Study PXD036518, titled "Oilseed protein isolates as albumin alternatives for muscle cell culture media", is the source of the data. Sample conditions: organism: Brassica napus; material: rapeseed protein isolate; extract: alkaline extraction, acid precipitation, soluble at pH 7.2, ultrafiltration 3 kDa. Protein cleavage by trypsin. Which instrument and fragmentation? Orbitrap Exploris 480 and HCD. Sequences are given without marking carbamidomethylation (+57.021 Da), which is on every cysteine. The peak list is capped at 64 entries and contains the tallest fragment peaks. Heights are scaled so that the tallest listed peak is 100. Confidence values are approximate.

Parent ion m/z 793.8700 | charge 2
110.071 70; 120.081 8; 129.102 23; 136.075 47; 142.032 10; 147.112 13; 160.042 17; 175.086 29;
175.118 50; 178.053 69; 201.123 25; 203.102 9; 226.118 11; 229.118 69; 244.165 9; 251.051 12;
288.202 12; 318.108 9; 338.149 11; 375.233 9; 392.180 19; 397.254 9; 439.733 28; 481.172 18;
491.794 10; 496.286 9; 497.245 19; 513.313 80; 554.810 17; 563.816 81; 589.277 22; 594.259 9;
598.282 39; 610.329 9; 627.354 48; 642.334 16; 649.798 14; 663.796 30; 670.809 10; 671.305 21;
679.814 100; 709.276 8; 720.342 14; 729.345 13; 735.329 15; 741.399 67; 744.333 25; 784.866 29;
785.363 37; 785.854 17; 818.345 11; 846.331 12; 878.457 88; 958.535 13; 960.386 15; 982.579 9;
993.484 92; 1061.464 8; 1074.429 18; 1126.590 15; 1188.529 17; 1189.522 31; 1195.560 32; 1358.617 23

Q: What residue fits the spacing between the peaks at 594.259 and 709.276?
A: The observed gap, 115.017, agrees with the residue mass of aspartate (D), 115.027.

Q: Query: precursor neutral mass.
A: Taking the proton mass 1.00728 off the m/z and then multiplying by 2 gives 1585.725 Da.

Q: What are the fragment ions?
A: 175.118 is y1, 288.202 is y2, 513.313 is y4, 627.354 is y5, 741.399 is y6, 878.457 is y7, 439.733 is y7²⁺, 993.484 is y8, 497.245 is y8²⁺, 1195.560 is y9, 598.282 is y9²⁺, 1358.617 is y10, 679.814 is y10²⁺, 744.333 is y11²⁺, 229.118 is b2, 392.180 is b3, 594.259 is b4, 709.276 is b5, 846.331 is b6, 960.386 is b7, 1074.429 is b8, 496.286 is y4-NH3, 610.329 is y5-NH3, 589.277 is y9-H2O²⁺, 670.809 is y10-H2O²⁺, 671.305 is y10-NH3²⁺, 735.329 is y11-H2O²⁺, 201.123 is a2, 818.345 is a6, 784.866 is precursor-H2O²⁺, 785.363 is precursor-NH3²⁺, 226.118 is int PQ, 318.108 is int W(ox)D, 481.172 is int YW(ox)D, 110.071 is H immonium, 136.075 is Y immonium

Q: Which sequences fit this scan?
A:
1) VEYW(ox)DHNNPQIR (very likely, 90%)

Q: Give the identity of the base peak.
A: mz=679.814; ion=y10²⁺; description=the last 10 residues (YWDHNNPQIR), charge 2+